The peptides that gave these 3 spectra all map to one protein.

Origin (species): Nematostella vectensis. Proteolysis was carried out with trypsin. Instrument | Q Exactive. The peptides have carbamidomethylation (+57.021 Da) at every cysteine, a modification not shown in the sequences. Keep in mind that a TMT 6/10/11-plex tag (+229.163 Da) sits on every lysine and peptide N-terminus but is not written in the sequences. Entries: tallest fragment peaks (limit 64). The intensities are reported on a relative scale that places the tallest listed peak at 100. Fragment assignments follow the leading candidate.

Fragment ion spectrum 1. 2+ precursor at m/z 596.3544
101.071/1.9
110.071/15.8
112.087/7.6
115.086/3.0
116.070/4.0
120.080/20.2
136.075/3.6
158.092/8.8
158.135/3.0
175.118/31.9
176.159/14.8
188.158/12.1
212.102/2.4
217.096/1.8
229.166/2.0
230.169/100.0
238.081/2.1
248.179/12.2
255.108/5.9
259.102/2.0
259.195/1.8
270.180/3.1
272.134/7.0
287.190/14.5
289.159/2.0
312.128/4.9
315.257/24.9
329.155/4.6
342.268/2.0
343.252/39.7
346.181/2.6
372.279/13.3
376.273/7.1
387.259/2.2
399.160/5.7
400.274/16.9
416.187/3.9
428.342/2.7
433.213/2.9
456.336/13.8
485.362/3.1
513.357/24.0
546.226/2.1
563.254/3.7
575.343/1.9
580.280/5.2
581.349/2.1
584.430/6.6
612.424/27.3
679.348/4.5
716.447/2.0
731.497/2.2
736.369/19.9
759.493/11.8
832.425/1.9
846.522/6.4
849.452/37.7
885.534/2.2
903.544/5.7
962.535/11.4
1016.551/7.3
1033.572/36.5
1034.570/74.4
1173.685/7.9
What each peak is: y(1) +R at 175.118, y(2) +N at 289.159, y(3) +G at 346.181, y(4) +S at 433.213, y(5) +F at 580.280, y(6) +V at 679.348, y(7) +G at 736.369, y(8) +I at 849.452, b(1) +I at 343.252, b(2) +I at 456.336, b(3) +G at 513.357, b(4) +V at 612.424, b(5) +F at 759.493, b(6) +S at 846.522, b(7) +G at 903.544, y(1)-NH3 at 158.092, y(2)-NH3 at 272.134, y(3)-NH3 at 329.155, y(4)-NH3 at 416.187, y(5)-NH3 at 563.254, y(8)-NH3 at 832.425, b(7)-H2O at 885.534, a(1) at 315.257, a(2) at 428.342, a(3) at 485.362, a(4) at 584.430, a(5) at 731.497, internal SGN at 259.102, internal IGV at 270.180, imm R-NH3 at 112.087, imm F at 120.080, tag ion at 230.169
Proposed peptide: IIGVFSGNR
Probability: 99%
Other candidates: nothing close

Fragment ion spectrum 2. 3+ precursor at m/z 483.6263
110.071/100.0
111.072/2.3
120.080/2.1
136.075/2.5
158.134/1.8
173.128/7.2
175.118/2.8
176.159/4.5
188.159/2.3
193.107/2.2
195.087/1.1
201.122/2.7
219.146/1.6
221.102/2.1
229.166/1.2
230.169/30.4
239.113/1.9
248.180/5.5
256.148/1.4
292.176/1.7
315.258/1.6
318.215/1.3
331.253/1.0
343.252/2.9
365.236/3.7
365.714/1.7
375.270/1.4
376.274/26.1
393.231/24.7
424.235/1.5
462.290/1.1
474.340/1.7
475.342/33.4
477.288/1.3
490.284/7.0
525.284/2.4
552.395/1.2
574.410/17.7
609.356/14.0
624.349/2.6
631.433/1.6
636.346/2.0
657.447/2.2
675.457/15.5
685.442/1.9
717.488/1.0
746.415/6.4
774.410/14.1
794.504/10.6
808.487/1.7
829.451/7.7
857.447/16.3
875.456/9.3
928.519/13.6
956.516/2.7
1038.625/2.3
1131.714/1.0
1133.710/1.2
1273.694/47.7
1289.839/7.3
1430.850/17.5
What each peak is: y(1) +K at 376.274, y(2) +V at 475.342, y(3) +V at 574.410, y(4) +T at 675.457, b(1) +Y at 393.231, b(2) +P at 490.284, b(4) +FH at 774.410, b(5) +T at 875.456, y(4)-H2O at 657.447, y(5)-H2O at 794.504, y(7)-H2O at 1038.625, b(5)-H2O at 857.447, b(6)-H2O at 956.516, a(1) at 365.236, a(2) at 462.290, a(3) at 609.356, a(4) at 746.415, internal TV-CO at 173.128, internal TV at 201.122, internal HT-H2O at 221.102, internal HT at 239.113, imm H at 110.071, imm F at 120.080, imm Y at 136.075, tag ion at 230.169
Proposed peptide: YPFHTVVK
Probability: 99%
Other candidates: nothing close

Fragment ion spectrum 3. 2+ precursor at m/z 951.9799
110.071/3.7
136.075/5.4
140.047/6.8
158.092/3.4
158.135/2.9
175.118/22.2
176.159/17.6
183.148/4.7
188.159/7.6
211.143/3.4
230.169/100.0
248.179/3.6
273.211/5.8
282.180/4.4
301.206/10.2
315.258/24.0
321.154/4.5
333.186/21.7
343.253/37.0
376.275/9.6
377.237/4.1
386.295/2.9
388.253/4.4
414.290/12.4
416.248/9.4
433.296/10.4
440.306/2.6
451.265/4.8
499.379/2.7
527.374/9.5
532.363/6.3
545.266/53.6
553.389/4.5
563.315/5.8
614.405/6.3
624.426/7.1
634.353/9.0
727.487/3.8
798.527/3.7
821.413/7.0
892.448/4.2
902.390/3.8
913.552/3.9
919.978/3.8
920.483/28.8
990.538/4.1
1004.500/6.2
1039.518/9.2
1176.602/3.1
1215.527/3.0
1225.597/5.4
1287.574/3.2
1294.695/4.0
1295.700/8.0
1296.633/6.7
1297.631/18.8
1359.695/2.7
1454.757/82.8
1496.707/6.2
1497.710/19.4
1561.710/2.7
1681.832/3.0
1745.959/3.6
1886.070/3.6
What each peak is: y(1) +R at 175.118, y(3) +AS at 333.186, y(5) +PD at 545.266, b(1) +L at 343.253, b(2) +P at 440.306, b(3) +L at 553.389, b(4) +A at 624.426, y(1)-NH3 at 158.092, y(11)-CH4SO at 1215.527, y(14)-CH4SO at 1496.707, b(10)-CH4SO at 1294.695, a(1) at 315.258, precursor-CH4SO^2 at 919.978, internal PLA at 282.180, tag ion at 230.169
Proposed peptide: LPLAWTM[Oxidation]GQDPDASR
Probability: 99%
Other candidates: nothing close

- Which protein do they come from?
  Peptidase S1 domain-containing protein (NEMVEDRAFT_v1g83199, A7RJ15).

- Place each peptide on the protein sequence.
  YPFHTVVK (24-31), LPLAWTMGQDPDASR (87-101), IIGVFSGNR (194-202).

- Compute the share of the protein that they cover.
  Of 241 residues, they cover 32 (13%).